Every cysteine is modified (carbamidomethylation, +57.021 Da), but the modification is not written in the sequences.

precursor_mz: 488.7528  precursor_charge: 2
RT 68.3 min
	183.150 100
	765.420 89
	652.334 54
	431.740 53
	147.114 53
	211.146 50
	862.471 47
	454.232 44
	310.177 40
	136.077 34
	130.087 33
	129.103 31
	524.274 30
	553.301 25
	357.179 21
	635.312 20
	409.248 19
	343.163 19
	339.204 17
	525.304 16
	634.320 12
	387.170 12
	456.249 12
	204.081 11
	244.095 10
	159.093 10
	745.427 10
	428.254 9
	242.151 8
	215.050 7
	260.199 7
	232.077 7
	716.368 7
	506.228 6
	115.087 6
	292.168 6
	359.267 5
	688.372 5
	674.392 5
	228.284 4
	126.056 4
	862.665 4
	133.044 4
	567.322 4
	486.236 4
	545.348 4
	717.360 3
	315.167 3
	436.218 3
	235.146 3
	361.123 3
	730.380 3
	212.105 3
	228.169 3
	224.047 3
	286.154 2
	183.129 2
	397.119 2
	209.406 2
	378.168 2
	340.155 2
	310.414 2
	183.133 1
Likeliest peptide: ACAEWVLK, probability 90%
Error: +6.4 ppm | Bond coverage: 6 of 7 | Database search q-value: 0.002 | Source protein: Mitochondrial ATP synthase regulatory component factor B (A0A8R1WLB2) | Position in protein: 81-88 | Taxon: Bombyx mori | Precursor neutral mass: 975.491 Da | Residues the ladder does not order: A1-C2
Annotated peaks:
	183.150 100 "unassigned"
	765.420 89 "unassigned"
	652.334 54 "unassigned"
	431.740 53 "unassigned"
	147.114 53 "y1"
	211.146 50 "unassigned"
	862.471 47 "unassigned"
	454.232 44 "unassigned"
	310.177 40 "unassigned"
	136.077 34 "unassigned"
	130.087 33 "y1-17"
	129.103 31 "y1-18"
	524.274 30 "unassigned"
	553.301 25 "unassigned"
	357.179 21 "unassigned"
	635.312 20 "unassigned"
	409.248 19 "unassigned"
	343.163 19 "unassigned"
	339.204 17 "unassigned"
	525.304 16 "unassigned"
	634.320 12 "unassigned"
	387.170 12 "unassigned"
	456.249 12 "unassigned"
	204.081 11 "a2"
	244.095 10 "unassigned"
	159.093 10 "Imm-W"
	745.427 10 "y6"
	428.254 9 "unassigned"
	242.151 8 "unassigned"
	215.050 7 "unassigned"
	260.199 7 "y2"
	232.077 7 "b2"
	716.368 7 "unassigned"
	506.228 6 "unassigned"
	115.087 6 "unassigned"
	292.168 6 "unassigned"
	359.267 5 "y3"
	688.372 5 "unassigned"
	674.392 5 "y5"
	228.284 4 "unassigned"
	126.056 4 "unassigned"
	862.665 4 "unassigned"
	133.044 4 "Imm-C(cam)"
	567.322 4 "unassigned"
	486.236 4 "unassigned"
	545.348 4 "y4"
	717.360 3 "unassigned"
	315.167 3 "unassigned"
	436.218 3 "unassigned"
	235.146 3 "unassigned"
	361.123 3 "unassigned"
	730.380 3 "unassigned"
	212.105 3 "unassigned"
	228.169 3 "unassigned"
	224.047 3 "unassigned"
	286.154 2 "unassigned"
	183.129 2 "unassigned"
	397.119 2 "unassigned"
	209.406 2 "unassigned"
	378.168 2 "unassigned"
	340.155 2 "unassigned"
	310.414 2 "unassigned"
	183.133 1 "unassigned"

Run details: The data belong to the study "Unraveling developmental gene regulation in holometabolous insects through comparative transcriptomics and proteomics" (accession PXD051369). Taxonomy: Bombyx mori. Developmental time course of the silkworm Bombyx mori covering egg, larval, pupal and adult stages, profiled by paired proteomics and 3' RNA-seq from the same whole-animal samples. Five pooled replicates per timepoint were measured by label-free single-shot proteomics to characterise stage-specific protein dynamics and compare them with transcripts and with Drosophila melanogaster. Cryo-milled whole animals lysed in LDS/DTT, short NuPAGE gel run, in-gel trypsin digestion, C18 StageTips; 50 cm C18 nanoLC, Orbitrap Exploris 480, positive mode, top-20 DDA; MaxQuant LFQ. Sample details: material: whole animal; time: egg, freshly laid (white); stage: egg. The digestion used trypsin. The fragmentation method was HCD, and the measurements were made on Orbitrap Exploris 480.